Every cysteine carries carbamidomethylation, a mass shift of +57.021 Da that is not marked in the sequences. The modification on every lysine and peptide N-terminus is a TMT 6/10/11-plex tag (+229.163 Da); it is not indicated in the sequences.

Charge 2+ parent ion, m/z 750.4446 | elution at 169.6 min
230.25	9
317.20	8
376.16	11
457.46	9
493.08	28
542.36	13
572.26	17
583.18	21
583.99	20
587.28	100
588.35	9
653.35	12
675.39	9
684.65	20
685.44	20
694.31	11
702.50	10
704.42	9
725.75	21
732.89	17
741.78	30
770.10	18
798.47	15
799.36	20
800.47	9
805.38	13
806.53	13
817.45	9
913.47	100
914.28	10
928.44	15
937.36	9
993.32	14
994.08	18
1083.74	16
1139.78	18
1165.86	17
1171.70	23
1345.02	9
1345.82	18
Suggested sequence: VNELLDLLWR
Confidence in the match: 99%
Precursor mass error: +2.4 ppm
Intensity explained: 48%
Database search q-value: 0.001
Species: Paratrimastix pyriformis
Peak labels:
572.26,b3
587.28,y4
588.35,y4 M+1
685.44,b4
702.50,y5
741.78,precursor-H2O++
798.47,b5
913.47,b6
914.28,b6 M+1
928.44,y7
1139.78,b8
1171.70,y9

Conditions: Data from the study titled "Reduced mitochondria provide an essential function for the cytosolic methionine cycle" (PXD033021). organism=Paratrimastix pyriformis. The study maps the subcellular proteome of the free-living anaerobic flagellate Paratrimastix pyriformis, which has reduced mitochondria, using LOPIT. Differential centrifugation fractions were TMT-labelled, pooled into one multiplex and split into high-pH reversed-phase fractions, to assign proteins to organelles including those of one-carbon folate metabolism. The sample: material: cells; tmt channels: differential centrifugation subcellular fractions (LOPIT). Digested with trypsin. The fragmentation method was CID, and the measurements were made on Orbitrap Fusion. Fragments were measured at unit resolution, so match them within 0.5 m/z.